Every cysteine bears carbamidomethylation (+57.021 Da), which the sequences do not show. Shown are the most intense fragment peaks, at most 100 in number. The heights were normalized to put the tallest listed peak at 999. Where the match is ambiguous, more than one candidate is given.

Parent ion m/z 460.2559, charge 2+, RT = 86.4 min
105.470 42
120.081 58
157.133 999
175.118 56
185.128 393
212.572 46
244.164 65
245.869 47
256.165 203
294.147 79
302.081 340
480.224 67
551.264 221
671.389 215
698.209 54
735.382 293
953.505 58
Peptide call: AIALAWM[Oxidation]K - 99%
PTMs: oxidation on M7
Elemental formula: C43H70N10O10S
Precursor mass error: -2.7 ppm
Cleavages seen: 5 of 7
Measured neutral mass: 918.497 Da
Order not shown by the fragments: A1-I2, M7-K8
Marked peaks:
294.147 y2 +M[Oxidation]K
480.224 y3 +W
551.264 y4 +A
735.382 y6 +AL
185.128 b2 +AI
256.165 b3 +A
671.389 y6-CH4SO
157.133 a2

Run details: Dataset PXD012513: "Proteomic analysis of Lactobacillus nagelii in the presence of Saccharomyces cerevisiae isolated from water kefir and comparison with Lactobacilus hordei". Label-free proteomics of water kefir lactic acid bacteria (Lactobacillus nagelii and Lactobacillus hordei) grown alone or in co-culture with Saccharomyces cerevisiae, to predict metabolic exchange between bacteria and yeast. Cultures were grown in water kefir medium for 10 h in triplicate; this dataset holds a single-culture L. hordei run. The proteins were cleaved with trypsin. Mass spectrometer Q Exactive HF, fragmentation HCD.